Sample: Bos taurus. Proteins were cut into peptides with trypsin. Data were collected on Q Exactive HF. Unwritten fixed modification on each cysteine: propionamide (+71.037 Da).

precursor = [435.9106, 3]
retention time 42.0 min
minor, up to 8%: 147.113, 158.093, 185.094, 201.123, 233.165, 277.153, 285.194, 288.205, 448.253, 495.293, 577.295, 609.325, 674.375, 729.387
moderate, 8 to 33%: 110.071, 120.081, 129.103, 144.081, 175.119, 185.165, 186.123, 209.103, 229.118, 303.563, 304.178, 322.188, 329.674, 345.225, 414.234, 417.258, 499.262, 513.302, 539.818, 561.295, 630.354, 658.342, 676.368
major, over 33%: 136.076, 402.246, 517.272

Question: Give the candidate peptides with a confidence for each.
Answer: GKVEVYLDGGIR
Confidence: 99%
Other contenders: nothing close

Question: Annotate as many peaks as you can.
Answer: 517.27 [y5] | 136.08 [Y immonium] | 402.25 [y4] | 676.37 [b6] | 513.30 [b5] | 175.12 [y1] | 630.35 [y6] | 229.12 [internal-VE] | 345.23 [y3] | 186.12 [b2] | 499.26 [y5-H2O] | 414.23 [b4] | 288.21 [y2] | 277.15 [internal-YL] | 201.12 [internal-VE-CO] | 158.09 [y1-NH3] | 495.29 [b5-H2O] | 285.19 [b3]

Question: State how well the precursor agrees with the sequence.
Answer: The deviation from the calculated m/z of 435.9102 is +0.9 ppm.

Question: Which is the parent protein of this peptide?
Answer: 2-Hydroxyacid oxidase 2 (HAO2, Q3ZBW2), residues 272 to 283.